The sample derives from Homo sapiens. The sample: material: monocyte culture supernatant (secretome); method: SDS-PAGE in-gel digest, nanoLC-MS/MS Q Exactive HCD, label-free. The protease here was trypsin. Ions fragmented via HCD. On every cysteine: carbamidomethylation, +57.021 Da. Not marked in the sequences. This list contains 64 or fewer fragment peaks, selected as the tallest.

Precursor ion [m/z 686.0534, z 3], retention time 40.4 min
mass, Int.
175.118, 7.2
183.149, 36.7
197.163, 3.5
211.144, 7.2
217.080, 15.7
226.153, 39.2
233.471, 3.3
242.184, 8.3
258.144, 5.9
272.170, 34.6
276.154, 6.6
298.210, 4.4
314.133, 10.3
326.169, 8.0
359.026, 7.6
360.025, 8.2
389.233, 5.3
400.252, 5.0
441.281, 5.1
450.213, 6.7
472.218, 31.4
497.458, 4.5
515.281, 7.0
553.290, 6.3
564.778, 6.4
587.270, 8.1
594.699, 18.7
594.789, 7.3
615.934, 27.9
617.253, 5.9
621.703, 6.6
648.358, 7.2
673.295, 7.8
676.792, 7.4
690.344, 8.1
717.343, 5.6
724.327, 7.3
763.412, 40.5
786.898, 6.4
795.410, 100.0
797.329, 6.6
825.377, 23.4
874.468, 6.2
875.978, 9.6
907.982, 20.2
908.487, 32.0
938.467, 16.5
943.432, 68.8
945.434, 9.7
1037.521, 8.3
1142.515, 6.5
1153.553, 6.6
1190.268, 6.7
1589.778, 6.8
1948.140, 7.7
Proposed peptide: LKPKPIDVQVITHHM(ox)QR [99%]
Modifications: oxidation on M15
Chemical formula: C91H154N28O24S
Measured neutral mass: 2055.138 Da
Residues whose order the peaks leave open: P3-K4, P5-I6, D7-Q9, M15-Q16
Peak labels: [(175.118, "y1"), (242.184, "b2"), (326.169, "internal-PID"), (450.213, "y3"), (587.270, "y4"), (648.358, "y16^3"), (690.344, "y11^2"), (724.327, "y5"), (763.412, "y13-CH4SO^2"), (786.898, "y13-NH3^2"), (795.410, "y13^2"), (825.377, "y6"), (907.982, "y15^2"), (908.487, "y15^2 isotope"), (938.467, "y7"), (1037.521, "y8")]